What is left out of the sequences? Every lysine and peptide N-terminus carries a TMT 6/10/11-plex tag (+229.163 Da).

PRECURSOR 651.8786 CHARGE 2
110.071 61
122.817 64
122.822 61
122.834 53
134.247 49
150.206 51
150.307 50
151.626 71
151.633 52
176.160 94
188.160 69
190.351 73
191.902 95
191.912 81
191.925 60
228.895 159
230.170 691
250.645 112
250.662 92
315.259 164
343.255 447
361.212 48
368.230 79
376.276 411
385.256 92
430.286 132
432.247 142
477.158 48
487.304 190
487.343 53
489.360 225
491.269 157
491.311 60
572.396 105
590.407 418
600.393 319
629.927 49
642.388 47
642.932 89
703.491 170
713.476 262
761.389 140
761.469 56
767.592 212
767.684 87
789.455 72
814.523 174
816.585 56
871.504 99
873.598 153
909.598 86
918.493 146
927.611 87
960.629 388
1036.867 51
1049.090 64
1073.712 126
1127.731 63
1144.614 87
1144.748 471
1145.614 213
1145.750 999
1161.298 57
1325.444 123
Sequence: MAPLFEPLR
Confidence: good
Mods: only the fixed ones
Intensity explained: 15%
Backbone bonds with an ion: 5 of 8
Measured neutral mass: 1301.743 Da
Residues whose order the peaks leave open: P3-L4, P7-R9
What each peak is: 230.170 tag ion | 361.212 b1+ | 368.230 y3-NH3+ | 385.256 y3+ | 432.247 b2+ | 642.388 b4+ | 789.455 b5+ | 871.504 y7+ | 918.493 b6+
Probable co-eluting peptide: LSGLITIK [z=2] - 376.276 y1+ | 430.286 b2+ | 489.360 y2+ | 590.407 y3+ | 600.393 b4+ | 703.491 y4+ | 713.476 b5+ | 814.523 b6+ | 873.598 y6+ | 927.611 b7+ | 960.629 y7+

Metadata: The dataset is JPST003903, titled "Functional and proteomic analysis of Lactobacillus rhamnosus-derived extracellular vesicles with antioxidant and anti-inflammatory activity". Sample origin: Lacticaseibacillus rhamnosus. The peptides result from digestion with trypsin. Acquired with HCD fragmentation.